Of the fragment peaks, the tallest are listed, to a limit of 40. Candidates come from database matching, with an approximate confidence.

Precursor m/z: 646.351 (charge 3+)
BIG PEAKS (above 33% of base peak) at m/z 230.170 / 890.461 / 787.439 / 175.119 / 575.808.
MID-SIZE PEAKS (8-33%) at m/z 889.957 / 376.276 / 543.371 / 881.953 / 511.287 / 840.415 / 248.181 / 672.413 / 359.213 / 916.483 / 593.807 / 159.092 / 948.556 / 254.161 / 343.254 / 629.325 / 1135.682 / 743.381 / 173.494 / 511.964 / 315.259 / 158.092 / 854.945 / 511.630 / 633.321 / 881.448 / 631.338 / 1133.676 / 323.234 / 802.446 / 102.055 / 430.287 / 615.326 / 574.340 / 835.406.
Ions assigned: 175.119 [y1]; 323.234 [y3 2+]; 511.287 [y6 2+]; 575.808 [y7 2+]; 633.321 [y8 2+]; 430.287 [b1]; 543.371 [b2]; 672.413 [b3]; 787.439 [b4]; 916.483 [b5]; 158.092 [y1-NH3]; 102.055 [immonium E]; 230.170 [tag ion]
Match: (+229.16)-K(+72.02)LEDEC(+57.02)SELK(+229.16)R
Reliability: 0.75
Measured neutral mass: 1936.031 Da

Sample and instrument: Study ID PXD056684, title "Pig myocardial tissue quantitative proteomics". Sampled organism(s): Sus scrofa domesticus. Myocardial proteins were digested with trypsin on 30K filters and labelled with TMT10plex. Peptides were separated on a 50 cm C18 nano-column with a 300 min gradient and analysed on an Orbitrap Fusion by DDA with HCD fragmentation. Sample details: strain: Large White; material: myocardial tissue. Enzyme used for proteolysis: trypsin. MS/MS on Orbitrap Fusion, fragmentation by HCD.